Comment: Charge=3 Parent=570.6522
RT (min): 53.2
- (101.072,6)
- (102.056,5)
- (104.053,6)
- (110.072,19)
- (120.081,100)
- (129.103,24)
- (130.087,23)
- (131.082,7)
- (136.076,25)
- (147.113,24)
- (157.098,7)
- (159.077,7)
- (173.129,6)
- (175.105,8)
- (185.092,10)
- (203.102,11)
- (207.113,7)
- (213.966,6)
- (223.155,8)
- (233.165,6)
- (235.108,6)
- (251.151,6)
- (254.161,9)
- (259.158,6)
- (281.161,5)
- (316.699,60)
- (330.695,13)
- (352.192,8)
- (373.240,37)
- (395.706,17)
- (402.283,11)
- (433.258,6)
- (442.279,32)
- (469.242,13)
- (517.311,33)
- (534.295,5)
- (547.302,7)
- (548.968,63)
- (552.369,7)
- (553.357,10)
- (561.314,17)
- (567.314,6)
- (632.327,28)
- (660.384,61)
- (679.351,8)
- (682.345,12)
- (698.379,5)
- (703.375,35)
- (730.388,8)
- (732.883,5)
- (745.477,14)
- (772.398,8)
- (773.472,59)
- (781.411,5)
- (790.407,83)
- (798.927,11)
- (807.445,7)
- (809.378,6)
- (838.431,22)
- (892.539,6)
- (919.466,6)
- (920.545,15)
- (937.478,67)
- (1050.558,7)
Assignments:
y1 147.113
y3 402.283
y4 517.311
y4²⁺ 259.158
y6 703.375
y6²⁺ 352.192
y7 790.407
y7²⁺ 395.706
y8 937.478
y8²⁺ 469.242
y9 1050.558
y13²⁺ 798.927
b3 433.258
b4 561.314
b4²⁺ 281.161
b5 660.384
b5²⁺ 330.695
b6 773.472
b7 920.545
b12²⁺ 732.883
y1-H2O 129.103
y1-NH3 130.087
y7-H2O 772.398
y8-H2O 919.466
a6 745.477
a7 892.539
internal-SA-CO 131.082
internal-SA 159.077
internal-FS-CO 207.113
internal-FS 235.108
internal-YRQV 547.302
immonium Q 101.072
immonium F 120.081
immonium Y 136.076
Best match: LYRQVLFSADDRVK (almost certain)
Elemental formula: C77H124N22O22 | Calculated monoisotopic mass: 1708.9261 Da | Species: Mus musculus | Neutral mass: 1708.935 Da | Residues whose order the peaks leave open: Y2-R3, A9-D10

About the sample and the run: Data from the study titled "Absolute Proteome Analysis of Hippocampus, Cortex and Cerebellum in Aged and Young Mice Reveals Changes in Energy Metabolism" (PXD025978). Organism(s): Mus musculus. The sample: strain: C57BL/10J; extract: SDS lysate, MED FASP LysC and trypsin digest. Peptides were generated by digestion with trypsin. Data were collected with HCD fragmentation on Q Exactive HF.